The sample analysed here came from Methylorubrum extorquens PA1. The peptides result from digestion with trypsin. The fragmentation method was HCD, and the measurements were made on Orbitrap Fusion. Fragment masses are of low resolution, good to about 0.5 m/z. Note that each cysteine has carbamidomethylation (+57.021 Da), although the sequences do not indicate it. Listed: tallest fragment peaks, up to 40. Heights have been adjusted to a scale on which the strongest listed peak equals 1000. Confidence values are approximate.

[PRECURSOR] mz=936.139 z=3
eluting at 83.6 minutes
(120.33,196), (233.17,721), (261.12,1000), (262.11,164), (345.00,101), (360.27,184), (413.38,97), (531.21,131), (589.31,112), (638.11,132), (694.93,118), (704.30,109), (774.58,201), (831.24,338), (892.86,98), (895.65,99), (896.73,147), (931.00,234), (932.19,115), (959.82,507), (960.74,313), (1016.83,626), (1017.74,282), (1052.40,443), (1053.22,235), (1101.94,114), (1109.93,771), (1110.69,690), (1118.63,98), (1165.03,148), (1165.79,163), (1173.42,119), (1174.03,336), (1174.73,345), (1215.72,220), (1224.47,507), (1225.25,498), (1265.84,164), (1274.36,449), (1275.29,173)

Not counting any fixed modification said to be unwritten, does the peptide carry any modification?
None.

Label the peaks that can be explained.
120.33 -> Imm-F | 233.17 -> a2 | 261.12 -> b2 | 360.27 -> b3 | 531.21 -> y4 | 589.31 -> b5 | 638.11 -> y10^2 | 704.30 -> b6 | 774.58 -> y12^2 | 831.24 -> y13^2 | 895.65 -> y14^2 | 931.00 -> y15^2 | 959.82 -> y16^2 | 1016.83 -> y17^2 | 1052.40 -> y18^2 | 1109.93 -> y19^2 | 1118.63 -> y9 | 1165.03 -> y20-NH3^2 or y20-H2O^2 | 1174.03 -> y20^2 | 1224.47 -> y21^2

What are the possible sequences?
IFVTQDANGAELCLRPEFTIPVCR
Assignment confidence: confident

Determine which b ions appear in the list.
b2, b3, b5 and b6.

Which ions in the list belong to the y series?
y4, y9, y10, y12, y13, y14, y15, y16, y17, y18, y19, y20 and y21.

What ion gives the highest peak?
The signal at m/z 261.12 is annotated b2: the first 2 residues (IF), charge 1+.

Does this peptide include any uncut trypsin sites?
There are none.